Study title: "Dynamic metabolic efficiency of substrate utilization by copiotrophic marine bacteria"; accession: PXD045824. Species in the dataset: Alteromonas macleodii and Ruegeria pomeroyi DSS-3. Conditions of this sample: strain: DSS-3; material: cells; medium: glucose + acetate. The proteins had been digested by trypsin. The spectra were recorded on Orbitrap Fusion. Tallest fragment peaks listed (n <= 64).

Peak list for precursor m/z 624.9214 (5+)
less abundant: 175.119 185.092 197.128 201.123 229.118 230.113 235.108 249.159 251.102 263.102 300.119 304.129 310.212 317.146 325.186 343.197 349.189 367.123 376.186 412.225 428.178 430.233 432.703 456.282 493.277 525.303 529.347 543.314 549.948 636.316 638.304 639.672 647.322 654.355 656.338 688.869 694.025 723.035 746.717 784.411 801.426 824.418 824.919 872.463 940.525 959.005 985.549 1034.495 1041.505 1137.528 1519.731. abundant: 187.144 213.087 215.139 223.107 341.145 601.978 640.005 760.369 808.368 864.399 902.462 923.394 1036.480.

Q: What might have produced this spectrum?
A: LTQLSPDQASYIGVKPEGPFKPEHYRY
P(correct): 99%
Runners-up: n/a

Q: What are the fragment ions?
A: {"internal SP": 185.092, "a2": 187.144, "b2-H2O": 197.128, "internal LS": 201.123, "internal PD": 213.087, "b2": 215.139, "internal SY-CO": 223.107, "internal TQ": 230.113, "internal SY": 251.102, "internal SPD": 300.119, "b3-H2O": 325.186, "internal PDQ": 341.145, "b3": 343.197, "internal SPDQ": 428.178, "y6(2+)": 432.703, "b4": 456.282, "b5-H2O": 525.303, "b5": 543.314, "y13(3+)": 549.948, "y15(3+)": 601.978, "y4": 638.304, "y16(3+)": 639.672, "y16(3+) isotope": 640.005, "y10(2+)": 647.322, "internal PEGPFK": 656.338, "y17(3+)": 694.025, "y18(3+)": 723.035, "y19(3+)": 746.717, "y12(2+)": 760.369, "b15(2+)": 801.426, "y13(2+)": 824.418, "y13(2+) isotope": 824.919, "y6": 864.399, "y15(2+)": 902.462, "y16(2+)": 959.005, "y12": 1519.731}

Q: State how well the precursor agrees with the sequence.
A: m/z (calc) = 624.9216; error = -0.3 ppm.

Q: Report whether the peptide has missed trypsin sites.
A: 1, after R26.

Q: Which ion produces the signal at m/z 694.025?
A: The peak at m/z 694.025 is y17(3+): the last 17 residues (YIGVKPEGPFKPEHYRY), charge 3+.